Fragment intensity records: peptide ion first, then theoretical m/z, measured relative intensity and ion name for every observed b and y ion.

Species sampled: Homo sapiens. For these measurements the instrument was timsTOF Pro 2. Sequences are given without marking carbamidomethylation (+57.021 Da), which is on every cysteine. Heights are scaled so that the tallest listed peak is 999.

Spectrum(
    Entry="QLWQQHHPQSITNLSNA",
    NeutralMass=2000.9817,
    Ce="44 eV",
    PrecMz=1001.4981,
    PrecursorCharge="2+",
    masses=np.array([556.288, 619.305, 819.421, 958.464, 1044.532, 1181.591]),
    heights=np.array([502, 484, 533, 331, 496, 999]),
    annotation=["b4", "y6", "y8", "b7", "y10", "y11"]
)

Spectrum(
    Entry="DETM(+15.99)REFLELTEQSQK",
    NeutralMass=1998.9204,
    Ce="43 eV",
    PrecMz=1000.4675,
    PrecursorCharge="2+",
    masses=np.array([490.262, 720.352, 833.436, 1167.499, 1280.583]),
    heights=np.array([999, 909, 925, 377, 287]),
    annotation=["y4", "y6", "y7", "b9", "b10"]
)

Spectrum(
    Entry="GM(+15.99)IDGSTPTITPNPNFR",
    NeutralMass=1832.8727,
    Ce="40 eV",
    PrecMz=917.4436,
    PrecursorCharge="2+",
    masses=np.array([433.175, 490.197, 533.283, 577.229, 678.276, 744.379, 845.426, 989.461, 1090.509, 1156.611, 1516.739]),
    heights=np.array([816, 727, 734, 828, 967, 765, 999, 967, 386, 405, 715]),
    annotation=["b4", "b5", "y4", "b6", "b7", "y6", "y7", "b10", "b11", "y10", "y14"]
)

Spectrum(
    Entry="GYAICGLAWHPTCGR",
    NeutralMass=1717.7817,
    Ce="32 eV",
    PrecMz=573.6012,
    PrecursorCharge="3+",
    masses=np.array([221.092, 292.129, 405.213, 492.727, 493.219, 565.266, 577.780, 590.271, 657.795, 714.337, 727.330, 749.856, 913.410, 984.447, 1154.552, 1314.583]),
    heights=np.array([164, 378, 353, 805, 312, 203, 859, 742, 999, 331, 413, 463, 263, 249, 205, 350]),
    annotation=["b2", "b3", "b4", "y8 2+", "y4", "b10 2+", "y10 2+", "y5", "y11 2+", "y12 2+", "y6", "y13 2+", "y7", "y8", "y10", "y11"]
)

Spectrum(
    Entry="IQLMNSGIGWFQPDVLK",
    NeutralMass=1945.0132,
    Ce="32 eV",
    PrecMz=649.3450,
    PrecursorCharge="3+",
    masses=np.array([355.234, 571.345, 699.404, 744.371, 846.472, 914.476, 1089.573, 1100.556]),
    heights=np.array([800, 999, 536, 373, 530, 72, 319, 457]),
    annotation=["b3", "y5", "y6", "b7", "y7", "b9", "y9", "b10"]
)

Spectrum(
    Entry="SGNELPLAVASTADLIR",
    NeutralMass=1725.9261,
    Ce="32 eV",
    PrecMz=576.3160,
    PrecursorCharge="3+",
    masses=np.array([388.146, 401.287, 516.314, 587.351, 688.399, 711.367, 775.431, 846.468, 881.473]),
    heights=np.array([703, 726, 999, 668, 558, 621, 761, 633, 540]),
    annotation=["b4", "y3", "y4", "y5", "y6", "b7", "y7", "y8", "b9"]
)

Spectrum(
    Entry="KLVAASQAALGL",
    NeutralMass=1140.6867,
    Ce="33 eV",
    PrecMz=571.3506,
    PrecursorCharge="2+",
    masses=np.array([302.207, 341.255, 373.245, 412.292, 444.282, 483.329, 570.361, 572.340, 659.372, 698.420, 769.457, 801.446, 840.494, 953.578, 1010.599]),
    heights=np.array([110, 71, 119, 138, 39, 136, 202, 78, 46, 370, 559, 31, 999, 404, 61]),
    annotation=["y3", "b3", "y4", "b4", "y5", "b5", "b6", "y6", "y7", "b7", "b8", "y9", "b9", "b10", "b11"]
)

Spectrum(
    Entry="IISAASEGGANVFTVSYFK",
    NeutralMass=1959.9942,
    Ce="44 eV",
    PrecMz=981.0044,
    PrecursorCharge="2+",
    masses=np.array([227.175, 314.207, 456.282, 457.245, 544.277, 643.345, 672.356, 729.378, 744.393, 786.399, 857.436, 891.461, 971.479, 990.529, 1070.548, 1104.572, 1175.609, 1232.631, 1289.652, 1505.727]),
    heights=np.array([999, 978, 839, 718, 903, 489, 718, 58, 707, 404, 685, 701, 388, 611, 765, 542, 223, 282, 553, 260]),
    annotation=["b2", "b3", "b5", "y3", "y4", "y5", "b7", "b8", "y6", "b9", "b10", "y7", "b11", "y8", "b12", "y9", "y10", "y11", "y12", "y14"]
)

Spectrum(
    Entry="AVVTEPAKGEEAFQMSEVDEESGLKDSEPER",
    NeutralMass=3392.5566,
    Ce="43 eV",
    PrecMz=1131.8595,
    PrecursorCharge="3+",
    masses=np.array([500.271, 559.278, 732.316, 1030.516, 1117.548, 1246.591, 1512.175]),
    heights=np.array([640, 999, 676, 395, 437, 299, 748]),
    annotation=["b5", "y10 2+", "y6", "y9", "y10", "y11", "y27 2+"]
)

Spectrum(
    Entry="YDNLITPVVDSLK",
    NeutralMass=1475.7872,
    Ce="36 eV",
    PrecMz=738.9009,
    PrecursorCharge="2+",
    masses=np.array([279.098, 347.229, 393.140, 462.256, 506.225, 561.324, 619.309, 720.356, 757.445, 858.493, 971.577, 1084.661]),
    heights=np.array([658, 447, 514, 586, 658, 264, 327, 250, 831, 999, 658, 509]),
    annotation=["b2", "y3", "b3", "y4", "b4", "y5", "b5", "b6", "y7", "y8", "y9", "y10"]
)